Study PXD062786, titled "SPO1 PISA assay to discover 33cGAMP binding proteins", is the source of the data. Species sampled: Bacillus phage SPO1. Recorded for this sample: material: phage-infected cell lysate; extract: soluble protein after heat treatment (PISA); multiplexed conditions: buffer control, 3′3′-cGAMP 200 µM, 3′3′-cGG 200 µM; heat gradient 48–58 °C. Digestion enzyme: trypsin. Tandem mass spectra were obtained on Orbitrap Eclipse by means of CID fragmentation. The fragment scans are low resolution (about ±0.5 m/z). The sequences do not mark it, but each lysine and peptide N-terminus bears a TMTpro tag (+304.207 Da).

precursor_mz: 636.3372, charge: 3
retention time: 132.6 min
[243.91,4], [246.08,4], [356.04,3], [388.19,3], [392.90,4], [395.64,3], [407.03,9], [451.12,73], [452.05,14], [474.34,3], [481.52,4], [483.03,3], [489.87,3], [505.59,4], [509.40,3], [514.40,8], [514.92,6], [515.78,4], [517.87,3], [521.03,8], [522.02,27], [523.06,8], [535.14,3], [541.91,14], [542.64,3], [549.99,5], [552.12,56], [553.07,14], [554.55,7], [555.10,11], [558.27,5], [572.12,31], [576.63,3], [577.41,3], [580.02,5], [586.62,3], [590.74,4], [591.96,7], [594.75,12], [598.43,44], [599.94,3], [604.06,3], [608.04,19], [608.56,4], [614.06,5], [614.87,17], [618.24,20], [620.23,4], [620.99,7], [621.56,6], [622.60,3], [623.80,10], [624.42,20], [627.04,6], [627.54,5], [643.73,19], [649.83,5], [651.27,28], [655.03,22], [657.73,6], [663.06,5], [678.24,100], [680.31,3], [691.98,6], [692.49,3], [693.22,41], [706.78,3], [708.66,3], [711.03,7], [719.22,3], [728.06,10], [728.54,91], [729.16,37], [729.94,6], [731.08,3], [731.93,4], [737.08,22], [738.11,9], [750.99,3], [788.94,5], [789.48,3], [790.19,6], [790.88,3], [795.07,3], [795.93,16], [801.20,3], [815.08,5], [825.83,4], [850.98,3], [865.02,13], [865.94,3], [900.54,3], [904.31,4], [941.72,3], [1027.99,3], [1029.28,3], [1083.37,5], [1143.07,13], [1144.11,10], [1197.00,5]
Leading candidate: unassigned